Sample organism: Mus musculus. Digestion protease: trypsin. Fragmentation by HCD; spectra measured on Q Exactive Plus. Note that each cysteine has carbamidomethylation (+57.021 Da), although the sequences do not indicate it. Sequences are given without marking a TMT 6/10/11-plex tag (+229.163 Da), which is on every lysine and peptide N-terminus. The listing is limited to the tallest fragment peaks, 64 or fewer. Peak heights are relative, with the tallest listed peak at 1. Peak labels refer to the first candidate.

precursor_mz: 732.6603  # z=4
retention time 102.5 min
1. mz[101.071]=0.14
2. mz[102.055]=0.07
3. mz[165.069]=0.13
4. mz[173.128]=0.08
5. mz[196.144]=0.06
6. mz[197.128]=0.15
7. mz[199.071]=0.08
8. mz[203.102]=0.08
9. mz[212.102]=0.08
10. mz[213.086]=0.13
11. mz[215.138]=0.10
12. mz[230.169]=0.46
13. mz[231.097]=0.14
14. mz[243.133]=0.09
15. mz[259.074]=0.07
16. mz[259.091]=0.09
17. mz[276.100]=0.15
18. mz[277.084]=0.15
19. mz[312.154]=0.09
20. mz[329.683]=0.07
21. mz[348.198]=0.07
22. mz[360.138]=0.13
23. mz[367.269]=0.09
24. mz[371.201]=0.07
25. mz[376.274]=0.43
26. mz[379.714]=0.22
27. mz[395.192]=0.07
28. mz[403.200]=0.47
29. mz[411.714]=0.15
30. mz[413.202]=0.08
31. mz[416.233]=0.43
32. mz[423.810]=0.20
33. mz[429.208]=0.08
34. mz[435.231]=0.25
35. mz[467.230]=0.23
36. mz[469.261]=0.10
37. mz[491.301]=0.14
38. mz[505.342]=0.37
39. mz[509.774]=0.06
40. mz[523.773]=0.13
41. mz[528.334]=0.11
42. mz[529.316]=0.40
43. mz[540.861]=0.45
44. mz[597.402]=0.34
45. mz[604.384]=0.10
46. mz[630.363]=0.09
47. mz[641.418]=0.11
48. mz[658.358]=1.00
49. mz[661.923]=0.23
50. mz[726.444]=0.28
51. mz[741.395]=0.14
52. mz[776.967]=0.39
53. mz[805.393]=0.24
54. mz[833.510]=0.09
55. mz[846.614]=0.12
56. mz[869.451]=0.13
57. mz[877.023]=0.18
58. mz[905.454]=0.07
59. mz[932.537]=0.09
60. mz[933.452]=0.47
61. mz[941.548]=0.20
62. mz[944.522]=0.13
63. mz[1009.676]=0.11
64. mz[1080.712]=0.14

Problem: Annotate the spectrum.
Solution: 101.071: Imm-Q, 102.055: Imm-E, 197.128: int. LT-18, 203.102: int. TE-28, 213.086: int. TE-18, 215.138: int. LT, 230.169: cleaved tag, 231.097: int. TE, 243.133: int. LE, 259.074: int. EM(ox)-18, 259.091: int. EE, 276.100: int. M(ox)Q, 277.084: int. EM(ox), 360.138: int. TEE, 367.269: y2^2, 376.274: y1, 416.233: b2, 423.810: y3^2, 505.342: y4^2, 529.316: b3, 540.861: y5^2, 597.402: y6^2, 630.363: a4, 658.358: b4, 661.923: y7^2, 726.444: y8^2, 741.395: b5-64, 776.967: y9^2, 805.393: b5, 833.510: y10^2, 846.614: y3, 869.451: b6-64, 877.023: y11^2, 905.454: a6, 932.537: y12-18^2, 933.452: b6, 941.548: y12^2, 1009.676: y4, 1080.712: y5

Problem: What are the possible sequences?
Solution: ADLEM(ox)QIESLTEELAYLKK
How sure: secure

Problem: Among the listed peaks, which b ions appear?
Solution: b2, b3, b4, b5 and b6.

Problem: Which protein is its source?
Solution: Keratin, type I cytoskeletal 10 (KRT10, P13645, Homo sapiens), residues 267 to 285.

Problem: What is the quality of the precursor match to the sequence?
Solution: The theoretical m/z is 732.6618, which gives an error of -2.1 ppm.